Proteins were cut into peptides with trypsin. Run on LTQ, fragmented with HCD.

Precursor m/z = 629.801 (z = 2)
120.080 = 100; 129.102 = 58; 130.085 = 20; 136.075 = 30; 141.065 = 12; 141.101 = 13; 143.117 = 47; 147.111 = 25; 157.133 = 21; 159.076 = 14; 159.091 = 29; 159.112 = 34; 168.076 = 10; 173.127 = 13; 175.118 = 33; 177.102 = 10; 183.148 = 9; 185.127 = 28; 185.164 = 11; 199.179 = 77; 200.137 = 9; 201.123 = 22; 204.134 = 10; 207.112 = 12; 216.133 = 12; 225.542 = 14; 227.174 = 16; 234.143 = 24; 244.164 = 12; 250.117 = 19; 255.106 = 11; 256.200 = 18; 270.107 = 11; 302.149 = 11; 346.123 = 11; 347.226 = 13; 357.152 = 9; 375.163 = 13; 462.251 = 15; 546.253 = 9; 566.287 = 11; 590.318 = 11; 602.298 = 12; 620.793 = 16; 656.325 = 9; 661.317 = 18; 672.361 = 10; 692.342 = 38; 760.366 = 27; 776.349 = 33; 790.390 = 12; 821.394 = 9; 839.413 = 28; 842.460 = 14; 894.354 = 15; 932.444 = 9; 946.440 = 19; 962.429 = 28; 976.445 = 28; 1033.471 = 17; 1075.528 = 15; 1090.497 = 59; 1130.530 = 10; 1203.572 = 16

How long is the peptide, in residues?
A total of 11 residues.

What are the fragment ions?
{"147.111": "y1 +K", "234.143": "y2 +S", "347.226": "y3 +L", "462.251": "y4 +D", "692.342": "y6 +TE", "839.413": "y7 +F", "1130.530": "y10 +GSF", "129.102": "y1-H2O", "130.085": "y1-NH3", "216.133": "y2-H2O", "821.394": "y7-H2O", "168.076": "b2-H2O", "255.106": "b3-H2O", "894.354": "b8-H2O", "620.793": "parent-H2O++", "346.123": "int(TED)", "120.080": "immonium F"}

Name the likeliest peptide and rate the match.
QGSFFTEDLSK
Probability correct: 0.99

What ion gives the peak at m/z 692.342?
The peak at m/z 692.342 is y6: the last 6 residues (TEDLSK), charge 1+.

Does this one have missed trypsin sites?
Zero missed sites.